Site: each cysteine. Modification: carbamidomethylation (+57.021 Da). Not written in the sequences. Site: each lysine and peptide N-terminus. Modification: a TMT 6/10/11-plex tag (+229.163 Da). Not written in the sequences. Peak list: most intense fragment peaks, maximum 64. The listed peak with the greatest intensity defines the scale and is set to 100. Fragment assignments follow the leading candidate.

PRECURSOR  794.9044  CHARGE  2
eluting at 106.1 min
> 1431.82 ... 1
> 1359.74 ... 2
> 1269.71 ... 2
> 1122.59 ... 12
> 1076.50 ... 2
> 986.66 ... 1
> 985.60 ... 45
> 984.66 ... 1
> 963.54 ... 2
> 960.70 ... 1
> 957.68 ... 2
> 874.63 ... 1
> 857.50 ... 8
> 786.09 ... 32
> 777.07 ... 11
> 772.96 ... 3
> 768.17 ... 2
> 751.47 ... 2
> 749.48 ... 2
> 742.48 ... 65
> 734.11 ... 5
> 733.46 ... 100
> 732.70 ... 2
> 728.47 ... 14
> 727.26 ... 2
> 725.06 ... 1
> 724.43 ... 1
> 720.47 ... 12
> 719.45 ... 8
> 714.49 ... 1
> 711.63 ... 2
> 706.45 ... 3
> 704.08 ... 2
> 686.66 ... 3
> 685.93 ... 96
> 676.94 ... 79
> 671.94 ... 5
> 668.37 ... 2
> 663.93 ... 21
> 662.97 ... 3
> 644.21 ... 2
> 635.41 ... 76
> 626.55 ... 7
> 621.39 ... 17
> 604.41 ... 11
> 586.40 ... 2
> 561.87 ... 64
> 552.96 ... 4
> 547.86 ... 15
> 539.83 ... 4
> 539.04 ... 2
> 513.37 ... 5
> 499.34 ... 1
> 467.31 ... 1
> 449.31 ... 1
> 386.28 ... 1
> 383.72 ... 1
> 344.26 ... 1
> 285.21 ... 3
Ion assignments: y4 = 467.31 | b3 = 513.37 | b8 2+ = 561.87 | y5-H2O = 586.40 | y5 = 604.41 | b4 = 626.55 | b9 2+ = 635.41 | b10-H2O 2+ = 676.94 | b10 2+ = 685.93 | b11-H2O 2+ = 733.46 | b11 2+ = 742.48 | prec-H2O 2+ = 786.09 | b6 = 857.50 | a7 = 957.68 | y8 = 963.54 | b7 = 985.60 | b7 isotope = 986.66 | y9 = 1076.50 | b8 = 1122.59 | b9 = 1269.71
Best match: PGELCAQHFTLS [0.99]
Theoretical neutral mass: 1587.7918 Da; Cleavages seen: 8 of 11; Source protein: Nucleolar complex protein 4 homolog (NOC4L, Q9BVI4); Residues: 505-516; Species: Homo sapiens; Observed mass: 1587.794 Da; Order taken from the database: P1-E3, C5-A6

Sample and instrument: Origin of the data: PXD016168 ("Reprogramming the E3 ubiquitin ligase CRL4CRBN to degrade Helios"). The sample was prepared from Homo sapiens. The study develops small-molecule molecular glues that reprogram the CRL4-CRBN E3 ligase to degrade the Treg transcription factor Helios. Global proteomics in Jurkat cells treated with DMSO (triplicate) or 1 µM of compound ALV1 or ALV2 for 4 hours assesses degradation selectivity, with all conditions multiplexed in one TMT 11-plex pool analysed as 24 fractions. Conditions of this sample: run type: fraction series; strain: Jurkat; material: cells; health: T-cell acute lymphoblastic leukemia cell line; time: 4 hours; tmt channels: vehicle (DMSO) x3, ALV1 1 µM, ALV2 1 µM; fraction: 20. Digestion of the proteins employed trypsin. Acquisition: CID on Orbitrap Fusion Lumos. Fragments were measured at unit resolution, so match them within 0.5 m/z.